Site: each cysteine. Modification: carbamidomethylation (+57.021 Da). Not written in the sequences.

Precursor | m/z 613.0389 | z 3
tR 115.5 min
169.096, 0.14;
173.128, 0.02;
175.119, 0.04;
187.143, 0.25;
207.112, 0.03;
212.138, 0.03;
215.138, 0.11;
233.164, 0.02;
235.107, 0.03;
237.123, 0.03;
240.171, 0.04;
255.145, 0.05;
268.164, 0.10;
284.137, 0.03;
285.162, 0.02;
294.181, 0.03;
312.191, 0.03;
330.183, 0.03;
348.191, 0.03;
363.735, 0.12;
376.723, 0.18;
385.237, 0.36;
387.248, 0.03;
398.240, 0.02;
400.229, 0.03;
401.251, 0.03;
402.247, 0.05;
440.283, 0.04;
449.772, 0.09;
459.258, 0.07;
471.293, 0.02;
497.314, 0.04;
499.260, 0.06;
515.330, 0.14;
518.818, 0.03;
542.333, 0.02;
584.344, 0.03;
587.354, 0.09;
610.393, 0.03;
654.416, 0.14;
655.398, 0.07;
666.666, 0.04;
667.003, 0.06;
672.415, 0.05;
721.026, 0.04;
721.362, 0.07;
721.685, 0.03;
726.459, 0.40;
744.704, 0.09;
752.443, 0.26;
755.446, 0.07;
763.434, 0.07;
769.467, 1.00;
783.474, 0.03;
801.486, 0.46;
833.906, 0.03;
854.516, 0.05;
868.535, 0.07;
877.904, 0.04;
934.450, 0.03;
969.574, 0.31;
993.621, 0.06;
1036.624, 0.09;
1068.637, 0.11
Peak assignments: 175.119 (y1 +R) | 402.247 (y3 +LN) | 515.330 (y4 +L) | 672.415 (y5 +R[Deamidated]) | 769.467 (y6 +P) | 385.237 (y6++) | 868.535 (y7 +V) | 1036.624 (y9 +PA) | 518.818 (y9++) | 215.138 (b2 +TL) | 440.283 (b4 +KP) | 654.416 (b6 +TL) | 801.486 (b7 +F) | 401.251 (b7++) | 449.772 (b8++ +P) | 969.574 (b9 +A) | 1068.637 (b10 +V) | 752.443 (y6-NH3) | 376.723 (y6-NH3++) | 783.474 (b7-H2O) | 187.143 (a2) | 169.096 (internal-PA) | 255.145 (internal-PR[Deamidated]) | 268.164 (internal-PAV) | 294.181 (internal-PTL-H2O) | 312.191 (internal-PTL) | 459.258 (internal-PTLF)
Likeliest peptide: TLKPTLFPAVPR[Deamidated]LLNR
Estimated confidence: 90%
Close rivals: none
Molecular formula: C86H145N23O21
Calculated mass: 1836.0985 Da
Precursor mass error: -2.0 ppm
Share of listed intensity explained: 68%
Cleavages seen: 11 of 15
Protein: Long-chain-fatty-acid--CoA ligase 5 (ACSL5, Q9ULC5)
Residues: 342-357
Measured neutral mass: 1836.095 Da
Stretches of unproven order: T1-L2, K3-P4, T5-L6, L14-N15

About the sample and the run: Sampled organism(s): Homo sapiens. The sample: material: retinal pigment epithelium, organelle-enriched fraction; clinical group: early AMD (Minnesota Grading System stage 2). Protein digestion was performed with trypsin. Data were collected on Orbitrap Fusion Lumos.